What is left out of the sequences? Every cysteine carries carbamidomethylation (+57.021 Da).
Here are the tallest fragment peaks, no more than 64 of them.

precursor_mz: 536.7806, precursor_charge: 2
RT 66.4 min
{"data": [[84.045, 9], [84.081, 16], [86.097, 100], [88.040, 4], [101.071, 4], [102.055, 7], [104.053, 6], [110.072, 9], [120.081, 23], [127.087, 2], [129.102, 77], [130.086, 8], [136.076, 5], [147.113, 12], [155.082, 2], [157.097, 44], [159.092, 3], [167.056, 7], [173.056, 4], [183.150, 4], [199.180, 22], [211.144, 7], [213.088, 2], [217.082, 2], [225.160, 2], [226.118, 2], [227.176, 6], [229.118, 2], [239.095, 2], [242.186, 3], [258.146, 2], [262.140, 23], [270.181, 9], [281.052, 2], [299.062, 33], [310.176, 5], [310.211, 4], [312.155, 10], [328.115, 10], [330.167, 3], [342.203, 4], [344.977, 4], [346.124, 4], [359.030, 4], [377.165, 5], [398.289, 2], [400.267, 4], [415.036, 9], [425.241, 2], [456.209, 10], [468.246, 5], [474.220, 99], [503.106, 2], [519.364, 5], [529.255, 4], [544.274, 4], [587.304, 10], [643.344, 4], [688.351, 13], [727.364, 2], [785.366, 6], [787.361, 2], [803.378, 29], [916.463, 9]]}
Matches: {"(carb)-LIDTIPDDK": "99%"}
Mods: carbamylation on the N-terminus | Chemical formula: C46H77N11O18 | Calculated mass: 1071.5448 Da | Protein's organism: Homo sapiens
Explained peaks: 147.113 [y1], 262.140 [y2], 377.165 [y3], 474.220 [y4], 587.304 [y5], 688.351 [y6], 803.378 [y7], 916.463 [y8], 157.097 [b1], 270.181 [b2], 130.086 [y1-NH3], 456.209 [y4-H2O], 785.366 [y7-H2O], 468.246 [b4-H2O], 129.102 [a1], 242.186 [a2], 183.150 [internal-IP-CO], 211.144 [internal-IP], 213.088 [internal-PD], 217.082 [internal-DT], 229.118 [internal-ID], 312.155 [internal-IDT-H2O], 328.115 [internal-PDD], 330.167 [internal-IDT], 84.081 [Imm-K-NH3], 86.097 [Imm-L/I], 88.040 [Imm-D]

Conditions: The sample derives from Homo sapiens. The sample: strain: U2OS; treatment: untreated; time: 0 h; extract: His10-SUMO-2 conjugate purification (denaturing). Peptides were generated by digestion with trypsin. Fragmentation technique: HCD.